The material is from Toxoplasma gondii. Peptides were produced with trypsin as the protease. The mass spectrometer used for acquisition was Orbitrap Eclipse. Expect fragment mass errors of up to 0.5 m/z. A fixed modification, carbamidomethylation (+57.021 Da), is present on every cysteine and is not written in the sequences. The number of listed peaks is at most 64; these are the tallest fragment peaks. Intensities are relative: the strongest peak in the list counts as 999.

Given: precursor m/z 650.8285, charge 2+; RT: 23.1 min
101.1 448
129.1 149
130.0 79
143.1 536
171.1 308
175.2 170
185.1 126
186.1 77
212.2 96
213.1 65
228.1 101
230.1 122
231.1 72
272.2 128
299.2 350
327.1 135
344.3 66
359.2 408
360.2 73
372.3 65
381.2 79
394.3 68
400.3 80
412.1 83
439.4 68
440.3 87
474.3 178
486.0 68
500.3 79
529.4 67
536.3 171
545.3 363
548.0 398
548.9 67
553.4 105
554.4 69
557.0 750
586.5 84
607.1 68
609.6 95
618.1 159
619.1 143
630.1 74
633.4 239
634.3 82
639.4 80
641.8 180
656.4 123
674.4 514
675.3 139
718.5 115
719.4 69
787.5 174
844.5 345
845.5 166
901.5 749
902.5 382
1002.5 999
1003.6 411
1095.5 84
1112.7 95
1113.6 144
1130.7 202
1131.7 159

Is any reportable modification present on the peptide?
The answer is no.

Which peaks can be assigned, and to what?
y1+ +R 175.2; y2+ +P 272.2; y3+ +S 359.2; y4+ +D 474.3; y5+ +A 545.3; y6+ +E 674.4; y7+ +L 787.5; y7++ 394.3; y8+ +G 844.5; y9+ +G 901.5; y10+ +T 1002.5; y11+ +Q 1130.7; b2+ +AV 171.1; b3+ +Q 299.2; b4+ +T 400.3; y6-H2O+ 656.4; y11-H2O+ 1112.7; y11-NH3+ 1113.6; b5-H2O+ 439.4; b5-NH3+ 440.3; a2+ 143.1; a4+ 372.3; parent-H2O++ 641.8; y3+ iso1 360.2; y6+ iso1 675.3; y8+ iso1 845.5; y9+ iso1 902.5; y10+ iso1 1003.6; y11+ iso1 1131.7

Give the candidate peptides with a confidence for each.
AVQTGGLEADSPR 0.99

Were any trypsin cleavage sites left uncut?
None present.